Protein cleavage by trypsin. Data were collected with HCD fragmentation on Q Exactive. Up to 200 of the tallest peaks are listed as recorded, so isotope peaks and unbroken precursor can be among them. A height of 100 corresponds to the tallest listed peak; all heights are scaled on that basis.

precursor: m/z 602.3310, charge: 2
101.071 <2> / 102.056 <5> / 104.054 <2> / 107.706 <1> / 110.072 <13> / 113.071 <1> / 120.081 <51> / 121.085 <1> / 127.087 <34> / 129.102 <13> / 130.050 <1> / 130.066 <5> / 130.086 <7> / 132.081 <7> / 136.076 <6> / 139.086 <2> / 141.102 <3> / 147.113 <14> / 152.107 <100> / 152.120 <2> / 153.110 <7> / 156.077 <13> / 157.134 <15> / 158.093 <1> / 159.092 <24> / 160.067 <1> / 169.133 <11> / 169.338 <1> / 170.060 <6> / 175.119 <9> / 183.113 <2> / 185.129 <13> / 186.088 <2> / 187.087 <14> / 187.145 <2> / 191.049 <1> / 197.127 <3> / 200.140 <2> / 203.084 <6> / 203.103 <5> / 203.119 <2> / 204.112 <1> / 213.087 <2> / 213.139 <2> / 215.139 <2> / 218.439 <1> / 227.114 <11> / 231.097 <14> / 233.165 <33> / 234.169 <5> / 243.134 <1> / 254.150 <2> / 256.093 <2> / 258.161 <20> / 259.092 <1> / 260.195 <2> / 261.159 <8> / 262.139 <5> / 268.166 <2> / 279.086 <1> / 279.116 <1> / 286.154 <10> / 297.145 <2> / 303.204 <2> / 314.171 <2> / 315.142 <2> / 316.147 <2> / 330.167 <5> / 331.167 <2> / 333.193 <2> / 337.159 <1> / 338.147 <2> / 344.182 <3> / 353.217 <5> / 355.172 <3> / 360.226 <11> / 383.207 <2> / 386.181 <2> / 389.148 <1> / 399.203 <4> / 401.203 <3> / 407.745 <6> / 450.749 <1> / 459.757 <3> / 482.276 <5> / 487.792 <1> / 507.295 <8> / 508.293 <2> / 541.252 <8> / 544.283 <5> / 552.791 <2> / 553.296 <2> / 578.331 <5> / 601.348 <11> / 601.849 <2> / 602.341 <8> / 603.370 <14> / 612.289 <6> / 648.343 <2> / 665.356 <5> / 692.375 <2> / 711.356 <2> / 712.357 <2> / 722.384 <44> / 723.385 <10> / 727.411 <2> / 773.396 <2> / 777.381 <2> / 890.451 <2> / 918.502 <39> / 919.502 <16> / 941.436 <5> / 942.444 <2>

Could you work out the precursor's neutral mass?
The m/z less the proton mass (1.00728), all multiplied by 2, is 1202.647 Da.

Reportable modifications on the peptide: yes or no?
Yes, modified as follows: crotonylation on K3.

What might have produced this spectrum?
VWK[Crotonyl]GSAFGGVK (0.99)

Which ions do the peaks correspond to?
120.081: immonium F, 121.085: immonium F iso1, 129.102: y1-H2O+, 130.086: y1-NH3+, 147.113: y1+, 159.092: immonium W, 254.150: y5++, 258.161: a2+, 286.154: b2+, 303.204: y3+, 360.226: y4+, 450.749: y9-H2O++, 459.757: y9++, 482.276: b3+, 507.295: y5+, 508.293: y5+ iso1, 544.283: y10-NH3++, 552.791: y10++, 553.296: y10++ iso1, 578.331: y6+, 648.343: y7-NH3+, 665.356: y7+, 722.384: y8+, 723.385: y8+ iso1, 918.502: y9+, 919.502: y9+ iso1, 941.436: b9-NH3+, 942.444: b9-NH3+ iso1

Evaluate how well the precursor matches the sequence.
The error is +2.2 ppm relative to the theoretical m/z of 602.3297.

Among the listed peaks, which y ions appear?
y1, y3, y4, y5, y6, y7, y8, y9 and y10.